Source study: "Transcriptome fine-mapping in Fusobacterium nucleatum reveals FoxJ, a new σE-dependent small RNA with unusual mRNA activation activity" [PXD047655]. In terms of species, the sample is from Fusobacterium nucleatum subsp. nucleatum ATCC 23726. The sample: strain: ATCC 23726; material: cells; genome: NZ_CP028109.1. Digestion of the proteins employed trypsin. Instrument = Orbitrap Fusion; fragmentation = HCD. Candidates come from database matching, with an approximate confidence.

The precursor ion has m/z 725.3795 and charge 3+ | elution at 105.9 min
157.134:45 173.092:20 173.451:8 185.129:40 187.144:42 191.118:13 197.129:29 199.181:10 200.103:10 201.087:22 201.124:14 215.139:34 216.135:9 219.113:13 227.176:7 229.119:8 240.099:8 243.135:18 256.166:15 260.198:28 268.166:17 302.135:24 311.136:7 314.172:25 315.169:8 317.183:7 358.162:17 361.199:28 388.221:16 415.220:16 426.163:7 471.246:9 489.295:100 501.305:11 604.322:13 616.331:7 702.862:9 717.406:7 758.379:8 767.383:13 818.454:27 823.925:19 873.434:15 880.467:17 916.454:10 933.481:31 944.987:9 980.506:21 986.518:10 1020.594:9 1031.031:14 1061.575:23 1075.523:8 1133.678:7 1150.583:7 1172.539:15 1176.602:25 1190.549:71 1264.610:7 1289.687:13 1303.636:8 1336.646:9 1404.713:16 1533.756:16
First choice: ITAELLEDIDKDTIDWRK
Chance of being right: 90%
Other possibilities: n/a
PTMs: none | Chemical formula: C96H156N24O33 | Monoisotopic mass: 2173.1267 Da | Precursor error: -4.6 ppm | Bond coverage: 15 of 17 | Species: Fusobacterium nucleatum | Precursor neutral mass: 2173.117 Da
Fragment matches: 173.092 int. TA | 187.144 a2+ | 197.129 b2-H2O+ | 199.181 int. LL-CO | 201.087 int. AE | 201.124 int. DI-CO | 215.139 b2+ | 227.176 int. LL | 229.119 int. DI | 243.135 int. EL | 268.166 b3-H2O+ | 302.135 int. TAE | 314.172 int. AEL | 358.162 int. LED | 415.220 b4+ | 471.246 int. LLED | 489.295 y3+ | 604.322 y4+ | 702.862 y11++ | 717.406 y5+ | 758.379 y12-H2O++ | 767.383 y12++ | 818.454 y6+ | 823.925 y13++ | 880.467 y14++ | 916.454 y7-NH3+ | 933.481 y7+ | 944.987 y15++ | 980.506 y16++ | 1031.031 y17++ | 1061.575 y8+ | 1176.602 y9+ | 1289.687 y10+ | 1404.713 y11+ | 1533.756 y12+